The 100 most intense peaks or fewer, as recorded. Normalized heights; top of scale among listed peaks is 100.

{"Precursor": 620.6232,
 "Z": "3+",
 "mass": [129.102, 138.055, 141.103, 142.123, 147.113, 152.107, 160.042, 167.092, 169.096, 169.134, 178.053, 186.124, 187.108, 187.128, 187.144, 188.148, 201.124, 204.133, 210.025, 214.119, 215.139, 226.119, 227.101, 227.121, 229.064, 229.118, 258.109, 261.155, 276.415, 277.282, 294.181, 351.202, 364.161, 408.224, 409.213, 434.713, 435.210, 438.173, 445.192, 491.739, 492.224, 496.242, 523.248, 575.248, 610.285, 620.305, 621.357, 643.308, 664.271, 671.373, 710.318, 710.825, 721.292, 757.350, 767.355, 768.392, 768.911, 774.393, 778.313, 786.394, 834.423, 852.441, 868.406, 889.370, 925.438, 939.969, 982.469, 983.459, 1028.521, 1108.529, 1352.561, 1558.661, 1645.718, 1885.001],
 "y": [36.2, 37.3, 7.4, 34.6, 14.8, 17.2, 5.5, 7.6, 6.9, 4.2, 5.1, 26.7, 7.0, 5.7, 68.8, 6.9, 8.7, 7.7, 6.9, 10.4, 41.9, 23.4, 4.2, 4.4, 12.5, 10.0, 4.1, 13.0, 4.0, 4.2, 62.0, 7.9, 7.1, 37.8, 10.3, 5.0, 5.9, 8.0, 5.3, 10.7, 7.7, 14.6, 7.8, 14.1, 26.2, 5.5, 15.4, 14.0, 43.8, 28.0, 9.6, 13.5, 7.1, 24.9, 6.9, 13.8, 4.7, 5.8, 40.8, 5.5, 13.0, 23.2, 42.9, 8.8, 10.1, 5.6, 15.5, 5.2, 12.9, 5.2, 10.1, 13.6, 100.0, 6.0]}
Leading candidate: LTPEHQGDPQFSDFKN
Estimated probability: 0.99
Modified residues: none; Formula: C82H118N22O28; Share of listed intensity explained: 43%; Cleavages seen: 8 of 15; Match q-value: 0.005; Neutral mass: 1858.848 Da; Termini: one end was not made by the enzyme; Order not shown by the fragments: L1-T2, P3-E4, H5-D8, P9-Q10, K15-N16
Peak labels:
187.144	a2
188.148	a2 13C
215.139	b2
261.155	y2
294.181	b3-H2O
364.161	int PEH
408.224	y3
438.173	int HQGD
491.739	y8^2
523.248	y4
575.248	int PQFSD
610.285	y5
664.271	int PEHQGD
710.318	y12^2
710.825	y12^2 13C
757.350	y6
982.469	y8
1645.718	y14

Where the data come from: Sample source (organism): Flavobacterium johnsoniae. Conditions of this sample: strain: CJ1827 (streptomycin-resistant derivative of ATCC 17061); material: cell lysate; medium: Casitone Yeast Extract (CYE); extract: anti-GFP co-immunoprecipitation after DSSO cross-linking. Digestion protease: trypsin. Source instrument: Q Exactive Plus. The software merged each recognised isotope cluster into one peak at charge 1.